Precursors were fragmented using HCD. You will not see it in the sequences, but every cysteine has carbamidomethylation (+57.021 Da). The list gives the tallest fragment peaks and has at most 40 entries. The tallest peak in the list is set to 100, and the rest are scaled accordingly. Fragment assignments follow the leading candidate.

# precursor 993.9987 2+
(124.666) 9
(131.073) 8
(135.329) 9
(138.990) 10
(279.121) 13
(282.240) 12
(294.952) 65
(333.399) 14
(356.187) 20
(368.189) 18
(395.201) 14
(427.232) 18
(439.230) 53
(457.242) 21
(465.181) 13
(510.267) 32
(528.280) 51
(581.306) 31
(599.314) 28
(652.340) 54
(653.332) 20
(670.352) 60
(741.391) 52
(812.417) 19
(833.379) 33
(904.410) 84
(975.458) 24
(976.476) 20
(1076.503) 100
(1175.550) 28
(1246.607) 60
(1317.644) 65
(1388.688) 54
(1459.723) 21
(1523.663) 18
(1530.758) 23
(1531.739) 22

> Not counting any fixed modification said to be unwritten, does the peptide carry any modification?
Modifications to report: none.

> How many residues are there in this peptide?
Peptide length = 22 residues.

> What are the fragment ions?
395.201 = y3 +YGR, 833.379 = y7, 904.410 = y8 +A, 975.458 = y9 +A, 1076.503 = y10 +T, 1175.550 = y11 +V, 1246.607 = y12 +A, 1317.644 = y13 +A, 1388.688 = y14 +A, 1459.723 = y15 +A, 1530.758 = y16 +A, 457.242 = b6, 528.280 = b7 +A, 599.314 = b8 +A, 670.352 = b9 +A, 741.391 = b10 +A, 812.417 = b11 +A, 368.189 = b5-H2O, 439.230 = b6-H2O, 510.267 = b7-H2O, 581.306 = b8-H2O, 652.340 = b9-H2O

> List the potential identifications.
1. TAAAAAAAAAAVTAASTSYYGR [almost certain, 99%]